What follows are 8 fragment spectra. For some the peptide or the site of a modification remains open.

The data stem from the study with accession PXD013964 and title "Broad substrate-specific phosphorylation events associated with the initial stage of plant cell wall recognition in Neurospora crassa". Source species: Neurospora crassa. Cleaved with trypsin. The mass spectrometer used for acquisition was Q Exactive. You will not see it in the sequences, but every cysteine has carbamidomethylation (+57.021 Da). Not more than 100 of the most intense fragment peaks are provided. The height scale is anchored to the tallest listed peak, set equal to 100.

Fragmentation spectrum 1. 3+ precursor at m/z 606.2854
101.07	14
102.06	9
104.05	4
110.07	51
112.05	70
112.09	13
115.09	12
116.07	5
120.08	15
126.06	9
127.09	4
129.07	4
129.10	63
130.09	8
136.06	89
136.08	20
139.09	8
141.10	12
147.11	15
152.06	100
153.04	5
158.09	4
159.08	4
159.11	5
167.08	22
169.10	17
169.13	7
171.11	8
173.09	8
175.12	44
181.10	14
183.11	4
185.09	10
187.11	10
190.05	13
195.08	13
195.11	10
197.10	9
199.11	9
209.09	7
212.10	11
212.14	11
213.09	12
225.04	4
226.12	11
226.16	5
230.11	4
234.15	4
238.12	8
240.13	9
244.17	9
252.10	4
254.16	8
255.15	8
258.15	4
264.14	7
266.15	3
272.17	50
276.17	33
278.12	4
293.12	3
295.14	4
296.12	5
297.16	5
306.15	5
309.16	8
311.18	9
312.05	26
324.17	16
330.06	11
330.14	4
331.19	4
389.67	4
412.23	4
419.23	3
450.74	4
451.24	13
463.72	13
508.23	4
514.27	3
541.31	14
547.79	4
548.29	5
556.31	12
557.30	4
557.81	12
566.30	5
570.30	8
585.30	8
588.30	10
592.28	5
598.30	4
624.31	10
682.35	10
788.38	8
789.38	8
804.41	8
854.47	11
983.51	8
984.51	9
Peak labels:
- 175.12: y1
- 276.17: y2
- 585.30: y5
- 682.35: y6
- 311.18: b3
- 566.30: b6
- 158.09: y1-NH3
- 197.10: b2-NH3
- 548.29: b6-H2O
- 331.19: b7-H2O^2
- 101.07: Imm-Q
- 104.05: Imm-M
- 112.09: Imm-R-NH3
Likeliest peptide: GRPPASLQM[Oxidation]T[Phospho]PPPDTR, 85%; else GRPPAS[Phospho]LQM[Oxidation]TPPPDTR, 5%
These differ only in where the modification sits.

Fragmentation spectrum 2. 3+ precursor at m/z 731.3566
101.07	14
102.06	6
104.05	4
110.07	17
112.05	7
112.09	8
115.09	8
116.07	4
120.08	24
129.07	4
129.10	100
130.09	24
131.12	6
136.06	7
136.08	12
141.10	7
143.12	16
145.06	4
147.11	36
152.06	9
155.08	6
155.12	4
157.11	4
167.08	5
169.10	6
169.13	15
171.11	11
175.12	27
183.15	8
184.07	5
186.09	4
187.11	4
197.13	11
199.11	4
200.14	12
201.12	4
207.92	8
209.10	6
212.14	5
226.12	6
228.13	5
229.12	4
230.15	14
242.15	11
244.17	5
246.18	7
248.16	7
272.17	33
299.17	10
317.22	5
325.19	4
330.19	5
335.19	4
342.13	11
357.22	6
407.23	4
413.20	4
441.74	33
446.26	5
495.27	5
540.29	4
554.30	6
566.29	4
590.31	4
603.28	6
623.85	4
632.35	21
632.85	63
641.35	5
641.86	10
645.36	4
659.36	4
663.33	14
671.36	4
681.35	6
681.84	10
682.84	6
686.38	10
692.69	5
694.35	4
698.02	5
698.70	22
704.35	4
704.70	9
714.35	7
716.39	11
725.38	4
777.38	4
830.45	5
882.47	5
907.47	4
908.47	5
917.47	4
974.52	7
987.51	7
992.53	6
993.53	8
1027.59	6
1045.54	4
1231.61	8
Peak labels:
- 147.11: y1
- 248.16: y2
- 335.19: y3
- 663.33: y7
- 777.38: y8
- 987.51: y10
- 330.19: b5^2
- 407.23: b7^2
- 603.28: b10^2
- 129.10: y1-H2O
- 130.09: y1-NH3
- 230.15: y2-H2O
- 116.07: y2-NH3^2
- 882.47: b8-H3PO4
- 441.74: b8-H3PO4^2
- 554.30: b10-H3PO4^2
- 716.39: b13-H3PO4^2
- 698.70: prec-H3PO4^3
- 325.19: int PIN
- 101.07: Imm-Q
- 112.09: Imm-R-NH3
- 120.08: Imm-F
Likeliest peptide: RFAQRPGS[Phospho]PQPINPGSSSTK, 99%

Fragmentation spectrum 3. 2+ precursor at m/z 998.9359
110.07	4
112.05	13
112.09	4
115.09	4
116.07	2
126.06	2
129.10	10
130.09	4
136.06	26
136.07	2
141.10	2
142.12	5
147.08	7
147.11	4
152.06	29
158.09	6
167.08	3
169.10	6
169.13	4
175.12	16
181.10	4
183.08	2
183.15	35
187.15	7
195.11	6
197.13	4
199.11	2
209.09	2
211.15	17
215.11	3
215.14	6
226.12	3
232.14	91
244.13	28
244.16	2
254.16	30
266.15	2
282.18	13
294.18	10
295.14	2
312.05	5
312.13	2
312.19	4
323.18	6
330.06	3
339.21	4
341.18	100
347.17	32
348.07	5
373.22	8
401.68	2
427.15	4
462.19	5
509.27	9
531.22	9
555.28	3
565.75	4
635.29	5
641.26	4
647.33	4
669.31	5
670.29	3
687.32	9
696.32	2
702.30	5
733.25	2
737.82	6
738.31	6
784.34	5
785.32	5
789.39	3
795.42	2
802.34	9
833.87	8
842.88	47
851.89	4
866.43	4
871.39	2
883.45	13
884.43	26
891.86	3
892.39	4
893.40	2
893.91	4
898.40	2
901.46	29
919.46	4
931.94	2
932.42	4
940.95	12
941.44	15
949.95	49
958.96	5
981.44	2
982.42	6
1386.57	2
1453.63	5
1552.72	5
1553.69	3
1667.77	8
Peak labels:
- 175.12: y1
- 232.14: y2
- 347.17: y3
- 462.19: y4
- 891.86: y16^2
- 215.14: b2
- 312.19: b3
- 158.09: y1-NH3
- 215.11: y2-NH3
- 531.22: y5-H3PO4
- 687.32: y6-H3PO4
- 802.34: y7-H3PO4
- 565.75: y10-H3PO4^2
- 702.30: y13-H3PO4^2
- 737.82: y14-H3PO4^2
- 842.88: y16-H3PO4^2
- 893.40: y17-H3PO4^2
- 197.13: b2-H2O
- 294.18: b3-H2O
- 1552.72: b15-H3PO4
- 1667.77: b16-H3PO4
- 187.15: a2
- 949.95: prec-H3PO4^2
- 282.18: int PIA
- 555.28: int PIAGSE
- 112.09: Imm-R-NH3
Likeliest peptide: LTPIAGSEVNDDRS[Phospho]DDGR, 99%

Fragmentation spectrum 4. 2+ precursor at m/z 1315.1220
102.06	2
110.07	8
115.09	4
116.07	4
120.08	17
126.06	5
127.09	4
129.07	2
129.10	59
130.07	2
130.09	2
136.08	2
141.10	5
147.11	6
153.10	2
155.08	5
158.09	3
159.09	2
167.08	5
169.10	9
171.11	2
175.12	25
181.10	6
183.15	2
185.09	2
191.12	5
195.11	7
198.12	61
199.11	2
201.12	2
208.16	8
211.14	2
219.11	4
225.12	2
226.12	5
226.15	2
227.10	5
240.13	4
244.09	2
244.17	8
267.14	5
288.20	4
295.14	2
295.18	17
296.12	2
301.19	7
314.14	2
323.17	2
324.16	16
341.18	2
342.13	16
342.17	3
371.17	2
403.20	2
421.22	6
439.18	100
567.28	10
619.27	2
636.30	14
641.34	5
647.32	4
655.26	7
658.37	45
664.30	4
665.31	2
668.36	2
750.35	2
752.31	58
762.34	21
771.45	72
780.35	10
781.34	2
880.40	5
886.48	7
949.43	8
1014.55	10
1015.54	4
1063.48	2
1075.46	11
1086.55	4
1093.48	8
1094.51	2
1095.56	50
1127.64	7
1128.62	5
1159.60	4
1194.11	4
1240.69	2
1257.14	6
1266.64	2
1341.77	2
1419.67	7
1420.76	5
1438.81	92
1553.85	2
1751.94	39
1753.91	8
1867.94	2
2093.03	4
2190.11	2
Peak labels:
- 175.12: y1
- 288.20: y2
- 658.37: y5
- 771.45: y6
- 886.48: y7
- 1014.55: y8
- 1127.64: y9
- 1240.69: y10
- 1341.77: y11
- 1438.81: y12
- 1553.85: y13
- 1751.94: y15
- 2093.03: y18
- 2190.11: y19
- 1095.56: y19^2
- 1159.60: y20^2
- 158.09: y1-NH3
- 641.34: y5-NH3
- 1086.55: y19-H2O^2
- 1194.11: y21-H3PO4^2
- 342.17: b4-H3PO4
- 665.31: b7-H3PO4
- 780.35: b8-H3PO4
- 1093.48: b11-H3PO4
- 296.12: int DPT-H2O
- 314.14: int DPT
- 342.13: int PED
- 371.17: int PSW
- 439.18: int PPED
- 655.26: int PEDPTD
- 668.36: int PTLLQD
- 102.06: Imm-E
- 159.09: Imm-W
Likeliest peptide: GSS[Phospho]KPPEDPTDPTLLQDIPSWLR, 85%; else GS[Phospho]SKPPEDPTDPTLLQDIPSWLR, 5%
These differ only in where the modification sits.

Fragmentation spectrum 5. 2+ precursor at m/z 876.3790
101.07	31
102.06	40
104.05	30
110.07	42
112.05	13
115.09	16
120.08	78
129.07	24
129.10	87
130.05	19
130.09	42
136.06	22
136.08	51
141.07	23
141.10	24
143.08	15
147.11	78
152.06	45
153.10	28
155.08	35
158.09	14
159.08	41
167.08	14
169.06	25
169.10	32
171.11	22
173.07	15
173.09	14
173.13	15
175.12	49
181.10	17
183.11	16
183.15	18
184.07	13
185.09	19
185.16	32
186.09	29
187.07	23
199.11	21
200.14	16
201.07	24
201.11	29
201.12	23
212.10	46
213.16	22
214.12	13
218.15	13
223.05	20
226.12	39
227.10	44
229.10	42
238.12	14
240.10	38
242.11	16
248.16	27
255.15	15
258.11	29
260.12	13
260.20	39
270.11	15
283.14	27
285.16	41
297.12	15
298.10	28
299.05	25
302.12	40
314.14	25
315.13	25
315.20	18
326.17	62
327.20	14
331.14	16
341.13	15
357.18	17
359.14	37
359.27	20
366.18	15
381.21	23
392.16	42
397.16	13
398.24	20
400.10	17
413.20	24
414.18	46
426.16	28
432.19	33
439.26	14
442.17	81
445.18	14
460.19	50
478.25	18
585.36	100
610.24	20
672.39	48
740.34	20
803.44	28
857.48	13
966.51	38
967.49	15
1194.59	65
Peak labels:
- 147.11: y1
- 260.20: y2
- 359.27: y3
- 585.36: y5
- 672.39: y6
- 803.44: y7
- 966.51: y8
- 1194.59: y10
- 299.05: b2
- 400.10: b3
- 129.10: y1-H2O
- 130.09: y1-NH3
- 201.07: b2-H3PO4
- 302.12: b3-H3PO4
- 359.14: b4-H3PO4
- 460.19: b5-H3PO4
- 242.11: int TGT-H2O
- 260.12: int TGT
- 314.14: int SPE
- 326.17: int PEV
- 357.18: int TGTP
- 392.16: int PMY
- 413.20: int SPEV
- 439.26: int PEVI
- 445.18: int MSPE
- 610.24: int PMYMS
- 102.06: Imm-E
- 104.05: Imm-M
- 136.08: Imm-Y
Likeliest peptide: S[Phospho]MTGTPMYMSPEVIK, 90%; else SMT[Phospho]GTPMYMSPEVIK, 5%
These differ only in where the modification sits.

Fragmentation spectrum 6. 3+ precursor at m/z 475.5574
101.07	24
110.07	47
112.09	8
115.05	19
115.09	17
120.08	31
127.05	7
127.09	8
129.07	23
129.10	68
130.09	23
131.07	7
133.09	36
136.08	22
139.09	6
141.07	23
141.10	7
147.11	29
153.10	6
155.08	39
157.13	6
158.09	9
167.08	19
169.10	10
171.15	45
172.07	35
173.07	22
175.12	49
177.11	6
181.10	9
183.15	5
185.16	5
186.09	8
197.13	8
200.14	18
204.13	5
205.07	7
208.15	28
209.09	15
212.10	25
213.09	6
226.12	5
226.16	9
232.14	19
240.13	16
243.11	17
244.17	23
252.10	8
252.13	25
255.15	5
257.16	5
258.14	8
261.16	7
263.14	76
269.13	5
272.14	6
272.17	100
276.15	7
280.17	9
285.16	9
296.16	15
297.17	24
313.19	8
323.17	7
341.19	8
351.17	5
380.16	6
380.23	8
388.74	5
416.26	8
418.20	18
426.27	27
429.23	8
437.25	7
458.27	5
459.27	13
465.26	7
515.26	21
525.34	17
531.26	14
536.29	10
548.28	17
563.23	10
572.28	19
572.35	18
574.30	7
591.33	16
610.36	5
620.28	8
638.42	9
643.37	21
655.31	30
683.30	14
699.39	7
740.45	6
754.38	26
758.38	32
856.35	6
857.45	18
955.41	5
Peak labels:
- 175.12: y1
- 272.17: y2
- 856.35: y7
- 955.41: y8
- 115.05: b2
- 186.09: b3
- 243.11: b4
- 255.15: y2-NH3
- 341.19: y3-H3PO4
- 758.38: y7-H3PO4
- 857.45: y8-H3PO4
- 429.23: y8-H3PO4^2
- 158.09: a3
- 112.09: Imm-R-NH3
Likeliest peptide: GGAGNIVDSSKS[Phospho]PR, 65%; else GGAGNIVDS[Phospho]SKSPR, 20%; else GGAGNIVDSS[Phospho]KSPR, 15%
These differ only in where the modification sits.

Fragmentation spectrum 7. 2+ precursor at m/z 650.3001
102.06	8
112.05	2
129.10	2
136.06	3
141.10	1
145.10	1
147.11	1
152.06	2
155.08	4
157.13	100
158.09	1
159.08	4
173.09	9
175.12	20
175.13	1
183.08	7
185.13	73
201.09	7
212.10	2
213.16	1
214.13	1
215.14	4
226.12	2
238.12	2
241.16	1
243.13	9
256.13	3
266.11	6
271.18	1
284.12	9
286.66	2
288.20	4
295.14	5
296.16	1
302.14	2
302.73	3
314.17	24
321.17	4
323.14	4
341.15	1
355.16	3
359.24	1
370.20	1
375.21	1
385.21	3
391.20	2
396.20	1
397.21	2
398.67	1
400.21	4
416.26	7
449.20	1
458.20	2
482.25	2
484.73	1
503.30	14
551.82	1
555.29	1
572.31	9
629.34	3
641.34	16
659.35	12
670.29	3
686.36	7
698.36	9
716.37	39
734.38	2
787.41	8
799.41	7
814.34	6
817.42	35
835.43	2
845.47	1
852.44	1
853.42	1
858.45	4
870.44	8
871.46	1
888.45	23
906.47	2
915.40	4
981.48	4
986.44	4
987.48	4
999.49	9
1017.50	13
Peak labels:
- 175.12: y1
- 288.20: y2
- 359.24: y3
- 416.26: y4
- 503.30: y5
- 670.29: y6
- 814.34: y8
- 915.40: y9
- 458.20: y9^2
- 986.44: y10
- 185.13: b2
- 314.17: b3
- 385.21: b4
- 158.09: y1-NH3
- 271.18: y2-NH3
- 572.31: y6-H3PO4
- 286.66: y6-H3PO4^2
- 659.35: y7-H3PO4
- 716.37: y8-H3PO4
- 398.67: y8-H2O^2
- 817.42: y9-H3PO4
- 449.20: y9-H2O^2
- 888.45: y10-H3PO4
- 1017.50: y11-H3PO4
- 296.16: b3-H2O
- 157.13: a2
- 145.10: int AT-CO
- 155.08: int AT-H2O
- 159.08: int TG
- 173.09: int AT
- 183.08: int EA-H2O
- 201.09: int EA
- 215.14: int LE-CO
- 243.13: int LE
- 284.12: int EAT-H2O
- 302.14: int EAT
- 102.06: Imm-E
Likeliest peptide: ALEATGSS[Phospho]SGAIR, 98%

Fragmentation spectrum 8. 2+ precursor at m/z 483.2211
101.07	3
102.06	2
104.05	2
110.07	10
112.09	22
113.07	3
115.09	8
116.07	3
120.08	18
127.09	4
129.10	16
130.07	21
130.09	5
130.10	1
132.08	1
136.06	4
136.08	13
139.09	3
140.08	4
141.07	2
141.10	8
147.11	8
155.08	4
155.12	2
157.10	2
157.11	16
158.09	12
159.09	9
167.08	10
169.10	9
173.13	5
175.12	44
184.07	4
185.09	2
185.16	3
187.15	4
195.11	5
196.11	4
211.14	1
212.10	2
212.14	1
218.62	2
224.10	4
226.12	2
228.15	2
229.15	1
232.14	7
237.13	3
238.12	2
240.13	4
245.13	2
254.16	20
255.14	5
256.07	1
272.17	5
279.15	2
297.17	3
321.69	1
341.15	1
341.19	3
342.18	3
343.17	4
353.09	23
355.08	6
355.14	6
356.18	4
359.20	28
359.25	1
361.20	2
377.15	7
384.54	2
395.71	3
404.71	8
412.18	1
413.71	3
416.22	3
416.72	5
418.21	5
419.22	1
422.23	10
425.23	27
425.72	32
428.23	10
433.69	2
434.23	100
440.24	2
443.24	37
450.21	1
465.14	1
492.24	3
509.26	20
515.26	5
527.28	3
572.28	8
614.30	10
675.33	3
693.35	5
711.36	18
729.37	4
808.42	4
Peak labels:
- 175.12: y1
- 359.20: y3
- 254.16: b2
- 440.24: b3
- 157.11: y1-H2O
- 158.09: y1-NH3
- 245.13: y2-NH3
- 341.19: y3-H2O
- 342.18: y3-NH3
- 428.23: y4-H3PO4
- 614.30: y5-H3PO4
- 711.36: y6-H3PO4
- 356.18: y6-H3PO4^2
- 237.13: b2-NH3
- 422.23: b3-H2O
- 509.26: b4-H3PO4
- 693.35: b6-H3PO4
- 434.23: prec-H3PO4^2
- 112.09: Imm-R-NH3
- 159.09: Imm-W
Likeliest peptide: RPWS[Phospho]PSR, 98%